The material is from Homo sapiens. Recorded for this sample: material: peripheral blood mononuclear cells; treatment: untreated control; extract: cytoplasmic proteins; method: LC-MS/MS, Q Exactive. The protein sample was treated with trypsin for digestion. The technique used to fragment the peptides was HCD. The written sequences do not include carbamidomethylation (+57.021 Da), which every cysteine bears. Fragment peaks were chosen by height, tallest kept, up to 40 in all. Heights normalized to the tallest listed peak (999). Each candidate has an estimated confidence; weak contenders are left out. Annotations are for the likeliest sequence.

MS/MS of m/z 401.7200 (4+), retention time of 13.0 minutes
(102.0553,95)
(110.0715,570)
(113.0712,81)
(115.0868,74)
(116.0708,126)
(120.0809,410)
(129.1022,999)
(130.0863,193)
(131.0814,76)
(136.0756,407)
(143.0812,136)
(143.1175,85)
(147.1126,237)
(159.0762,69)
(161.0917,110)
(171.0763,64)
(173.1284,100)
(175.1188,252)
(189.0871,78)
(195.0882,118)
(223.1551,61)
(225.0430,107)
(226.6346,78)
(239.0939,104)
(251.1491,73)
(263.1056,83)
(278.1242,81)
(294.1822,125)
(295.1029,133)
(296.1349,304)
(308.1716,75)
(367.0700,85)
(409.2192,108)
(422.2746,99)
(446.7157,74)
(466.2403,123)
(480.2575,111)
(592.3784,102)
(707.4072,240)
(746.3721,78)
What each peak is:
147.1126 → y1
294.1822 → y2
422.2746 → y3
592.3784 → y5
707.4072 → y6
159.0762 → b2
296.1349 → b3
409.2192 → b4
480.2575 → b5
129.1022 → y1-H2O
130.0863 → y1-NH3
278.1242 → b3-H2O
131.0814 → a2
115.0868 → AA-CO internal
143.0812 → AA internal
161.0917 → TS-CO internal
171.0763 → TS-H2O internal
189.0871 → TS internal
195.0882 → GH internal
223.1551 → HI-CO internal
251.1491 → HI internal
308.1716 → GHI internal
110.0715 → imm(H)
120.0809 → imm(F)
Sequence: TGHIAAGTSTN(deam)GIKFK - 0.75; or TGHIAAGTSTNGIKFK via the M+1 peak - 0.15
Source protein: N(4)-(beta-N-acetylglucosaminyl)-L-asparaginase (AGA, P20933); Position in protein: 215-230